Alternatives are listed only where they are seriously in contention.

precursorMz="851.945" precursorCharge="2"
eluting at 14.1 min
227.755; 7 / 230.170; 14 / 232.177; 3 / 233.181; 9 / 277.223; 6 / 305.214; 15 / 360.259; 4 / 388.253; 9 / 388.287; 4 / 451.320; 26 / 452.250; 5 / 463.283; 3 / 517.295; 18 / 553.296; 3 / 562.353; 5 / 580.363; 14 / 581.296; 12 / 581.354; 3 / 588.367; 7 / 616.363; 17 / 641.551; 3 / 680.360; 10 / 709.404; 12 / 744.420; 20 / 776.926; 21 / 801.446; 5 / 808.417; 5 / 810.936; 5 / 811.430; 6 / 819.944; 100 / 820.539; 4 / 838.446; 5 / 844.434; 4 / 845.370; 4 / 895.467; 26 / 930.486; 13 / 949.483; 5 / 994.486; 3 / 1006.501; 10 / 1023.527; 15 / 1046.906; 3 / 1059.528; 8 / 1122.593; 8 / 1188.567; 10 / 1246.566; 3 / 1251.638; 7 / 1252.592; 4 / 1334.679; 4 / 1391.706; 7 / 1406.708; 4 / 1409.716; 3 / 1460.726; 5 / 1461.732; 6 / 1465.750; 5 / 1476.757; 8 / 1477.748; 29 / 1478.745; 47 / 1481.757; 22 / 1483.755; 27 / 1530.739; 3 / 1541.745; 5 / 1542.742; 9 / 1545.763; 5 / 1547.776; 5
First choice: [+304.2071]-M[+15.9949]EVQGEEEK[+304.2071] (99%)
Monoisotopic mass: 1701.8740 Da | Bond coverage: 8 of 8 | Source protein: Peroxisomal membrane protein PEX14 (PEX14, O75381) | Protein's organism: Homo sapiens | Measured neutral mass: 1701.875 Da | Order not shown by the fragments: none
Ion assignments:
305.214  whole tag
451.320  y1
452.250  b1
517.295  b2-CH4SO
553.296  a2
562.353  y2-H2O
580.363  y2
581.296  b2
616.363  b3-CH4SO
680.360  b3
709.404  y3
744.420  b4-CH4SO
801.446  b5-CH4SO
808.417  b4
819.944  precursor-CH4SO²⁺
838.446  y4
895.467  y5
930.486  b6-CH4SO
994.486  b6
1006.501  y6-NH3
1023.527  y6
1059.528  b7-CH4SO
1122.593  y7
1188.567  b8-CH4SO
1251.638  y8

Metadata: Sample origin: Homo sapiens. The study extends TMTpro isobaric tagging to a 35-plex set by adding deuterium-containing reporter variants, normalising non-deuterated and deuterated channels as separate sub-plexes joined by a bridge channel. The approach was applied to compare protein expression between human cell lines and to a cysteine chemoproteomics experiment for compounds binding Pin1 cysteine-113. The sample: material: cells. Digestion: trypsin. MS/MS fragmentation: HCD.